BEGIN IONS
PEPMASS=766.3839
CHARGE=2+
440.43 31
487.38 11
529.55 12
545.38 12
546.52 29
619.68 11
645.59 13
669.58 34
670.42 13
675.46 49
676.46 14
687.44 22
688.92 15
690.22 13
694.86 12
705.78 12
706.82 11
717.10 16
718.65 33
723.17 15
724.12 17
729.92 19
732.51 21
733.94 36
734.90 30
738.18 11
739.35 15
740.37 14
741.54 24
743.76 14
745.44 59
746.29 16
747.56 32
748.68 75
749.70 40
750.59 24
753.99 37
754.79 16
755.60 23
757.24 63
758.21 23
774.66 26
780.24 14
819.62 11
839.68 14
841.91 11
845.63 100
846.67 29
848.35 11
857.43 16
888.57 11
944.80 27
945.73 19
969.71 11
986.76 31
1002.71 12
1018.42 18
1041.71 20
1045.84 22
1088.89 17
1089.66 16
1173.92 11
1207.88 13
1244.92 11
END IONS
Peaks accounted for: y6+ 546.52, y7+ 675.46, y8+ 774.66, y9+ 845.63, y10+ 944.80, y11+ 1045.84, y12+ 1173.92, y13+ 1244.92, b5+ 487.38, b7+ 687.44, b10+ 986.76, y6-NH3+ 529.55, b7-H2O+ 669.58, b8-NH3+ 741.54, b9-H2O+ 839.68, b10-NH3+ 969.71, p-H2O++ 757.24, y7+ iso1 676.46, y9+ iso1 846.67, y10+ iso1 945.73
Top candidate: ASEAQTVAVEGEGGVK
Match confidence: secure, 99%
Lower-ranked matches: -
Modified residues: none
Formula: C63H106N18O26
Precursor mass error: +0.4 ppm
Explained intensity: 39%
Backbone bonds with an ion: 8 of 15
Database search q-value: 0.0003
Residues whose order the peaks leave open: A1-E3, G11-K16

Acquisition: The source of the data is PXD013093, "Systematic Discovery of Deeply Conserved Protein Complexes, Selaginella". In terms of species, the sample is from Selaginella moellendorffii. Experimental condition: run type: fraction series; material: green tissue; extract: native protein extract, size exclusion chromatography; fraction: SEC fraction 06. Digestion of the proteins employed trypsin. Instrument | Orbitrap Fusion Lumos. Fragments were measured at unit resolution, so match them within 0.5 m/z.